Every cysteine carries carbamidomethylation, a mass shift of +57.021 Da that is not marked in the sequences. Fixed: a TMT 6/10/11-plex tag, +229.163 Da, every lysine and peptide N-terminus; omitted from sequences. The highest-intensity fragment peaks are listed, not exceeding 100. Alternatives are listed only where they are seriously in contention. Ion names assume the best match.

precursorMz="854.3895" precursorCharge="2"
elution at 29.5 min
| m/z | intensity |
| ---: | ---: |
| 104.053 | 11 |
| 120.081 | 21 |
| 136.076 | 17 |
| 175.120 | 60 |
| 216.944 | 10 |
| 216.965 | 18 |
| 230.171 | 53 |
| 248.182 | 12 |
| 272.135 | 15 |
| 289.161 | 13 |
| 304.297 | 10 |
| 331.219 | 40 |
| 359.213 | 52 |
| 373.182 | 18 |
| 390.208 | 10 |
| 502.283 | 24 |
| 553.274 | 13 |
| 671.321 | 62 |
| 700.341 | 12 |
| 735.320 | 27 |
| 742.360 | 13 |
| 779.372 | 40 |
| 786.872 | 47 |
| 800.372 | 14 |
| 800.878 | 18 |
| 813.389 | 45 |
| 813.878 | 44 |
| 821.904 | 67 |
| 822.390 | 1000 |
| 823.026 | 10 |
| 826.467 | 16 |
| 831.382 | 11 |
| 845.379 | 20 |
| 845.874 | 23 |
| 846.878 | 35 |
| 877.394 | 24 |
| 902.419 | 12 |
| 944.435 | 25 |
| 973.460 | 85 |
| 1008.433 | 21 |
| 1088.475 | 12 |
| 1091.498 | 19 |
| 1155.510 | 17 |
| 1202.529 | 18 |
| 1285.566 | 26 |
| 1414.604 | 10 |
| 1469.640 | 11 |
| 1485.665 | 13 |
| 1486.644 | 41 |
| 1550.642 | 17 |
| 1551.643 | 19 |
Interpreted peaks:
* 175.120 = y1
* 289.161 = y2
* 390.208 = y3
* 553.274 = y4
* 700.341 = y5
* 831.382 = y6
* 902.419 = y7
* 973.460 = y8
* 1088.475 = y9
* 1202.529 = y10
* 359.213 = b1
* 735.320 = b4
* 877.394 = b6
* 1008.433 = b7
* 1155.510 = b8
* 272.135 = y2-NH3
* 373.182 = y3-NH3
* 1285.566 = y11-CH4SO
* 671.321 = b4-CH4SO
* 742.360 = b5-CH4SO
* 813.389 = b6-CH4SO
* 944.435 = b7-CH4SO
* 1091.498 = b8-CH4SO
* 331.219 = a1
* 822.390 = p-CH4SO(2+)
* 845.379 = p-H2O(2+)
* 845.874 = p-NH3(2+)
* 104.053 = M immonium
* 120.081 = F immonium
* 136.076 = Y immonium
* 230.171 = cleaved tag
What it could be:
1. EM[Oxidation]NDAAMFYTNR 0.99
Mods: oxidation on M2; Monoisotopic mass: 1706.7595 Da; Mass error: +2.9 ppm; Matched intensity: 79%; Bonds covered: 11 of 11; Organism: Rattus norvegicus; Order not shown by the fragments: none

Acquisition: Origin (species): Rattus norvegicus. Sample conditions: material: adenohypophysis; multiplexed conditions: negative control and GnRH (gonadorelin) treated. Digest: trypsin. MS/MS on Q Exactive HF, fragmentation by HCD.